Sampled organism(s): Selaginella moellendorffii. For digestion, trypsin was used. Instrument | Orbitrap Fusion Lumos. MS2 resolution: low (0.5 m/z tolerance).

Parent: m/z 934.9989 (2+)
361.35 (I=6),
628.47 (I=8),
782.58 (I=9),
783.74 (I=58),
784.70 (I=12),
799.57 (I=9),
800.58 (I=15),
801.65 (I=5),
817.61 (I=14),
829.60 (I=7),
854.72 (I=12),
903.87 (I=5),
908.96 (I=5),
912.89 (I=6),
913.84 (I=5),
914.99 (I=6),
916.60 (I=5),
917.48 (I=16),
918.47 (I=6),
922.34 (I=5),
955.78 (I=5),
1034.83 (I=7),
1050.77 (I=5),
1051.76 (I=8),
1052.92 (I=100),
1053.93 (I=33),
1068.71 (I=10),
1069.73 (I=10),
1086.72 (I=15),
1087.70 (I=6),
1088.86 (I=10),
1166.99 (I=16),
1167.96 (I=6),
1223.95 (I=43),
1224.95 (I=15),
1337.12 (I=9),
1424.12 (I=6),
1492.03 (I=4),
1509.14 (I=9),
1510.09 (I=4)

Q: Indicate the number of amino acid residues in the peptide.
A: 18 residues.

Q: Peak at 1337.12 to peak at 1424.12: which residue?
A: For a gap of 87.00, the match is serine (S), with residue mass 87.03.

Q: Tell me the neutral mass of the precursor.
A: It comes to 1867.983 Da, via (m/z − 1.00728) × 2.

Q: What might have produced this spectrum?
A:
  EMNASLGNPTAPLLVSVR - 99%

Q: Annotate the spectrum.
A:
| m/z | ion |
|---|---|
| 361.35 | y3 |
| 783.74 | y7 |
| 854.72 | y8 |
| 955.78 | y9 |
| 1052.92 | y10 |
| 1166.99 | y11 |
| 1223.95 | y12 |
| 1337.12 | y13 |
| 1424.12 | y14 |
| 817.61 | b8 |
| 1086.72 | b11 |
| 1509.14 | b15 |
| 1034.83 | y10-H2O |
| 628.47 | b6-H2O |
| 799.57 | b8-H2O |
| 800.58 | b8-NH3 |
| 1068.71 | b11-H2O |
| 1492.03 | b15-NH3 |
| 784.70 | y7+i |
| 801.65 | b8-NH3+i |
| 1053.93 | y10+i |
| 1087.70 | b11+i |
| 1167.96 | y11+i |
| 1224.95 | y12+i |
| 1510.09 | b15+i |

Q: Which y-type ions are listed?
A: y3, y7, y8, y9, y10, y11, y12, y13 and y14.

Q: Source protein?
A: Pyruvate, phosphate dikinase (SELMODRAFT_230748, D8R4T7), residues 99 to 116; it is shared, with other genes numbering 1.

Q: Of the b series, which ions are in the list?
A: b8, b11 and b15.

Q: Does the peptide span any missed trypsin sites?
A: No missed sites.